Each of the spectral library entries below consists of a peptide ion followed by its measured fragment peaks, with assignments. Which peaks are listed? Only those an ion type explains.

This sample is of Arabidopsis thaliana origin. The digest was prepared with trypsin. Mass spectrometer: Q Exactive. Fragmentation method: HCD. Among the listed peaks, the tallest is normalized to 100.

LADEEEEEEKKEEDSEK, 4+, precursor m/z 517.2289
819.353 100 (y13^2+)
157.133 85 (a2)
754.832 72 (y12^2+)
883.875 54 (y14^2+)
810.346 48 (y13-H2O^2+)
690.311 43 (y11^2+)
185.128 40 (b2)
363.187 39 (y3)
745.826 37 (y12-H2O^2+)
147.112 34 (y1)
941.387 32 (y15^2+)
874.865 28 (y14-H2O^2+)
736.298 27 (y6)
864.391 27 (y7)
627.925 26 (y15^3+)
681.307 22 (y11-H2O^2+)
How sure: near certain

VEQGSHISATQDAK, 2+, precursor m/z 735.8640
218.150 100 (y2)
720.352 98 (y7)
613.297 71 (y12-NH3^2+)
129.102 68 (y1-H2O)
147.112 61 (y1)
833.433 51 (y8)
1114.544 45 (y11)
612.803 41 (y12-H2O^2+)
1253.568 41 (b12)
621.805 38 (y12^2+)
677.323 31 (y13-H2O^2+)
229.117 30 (b2)
751.370 29 (b7)
638.287 29 (b6)
201.123 28 (a2)
970.497 28 (y9)
333.179 27 (y3)
1057.531 23 (y10)
130.087 22 (y1-NH3)
610.297 22 (a6)
686.329 20 (y13^2+)
562.287 20 (y5)
110.072 17 (H immonium)
620.281 17 (b6-H2O)
1324.595 15 (b13)
633.319 15 (y6)
357.179 15 (b3)
How sure: near certain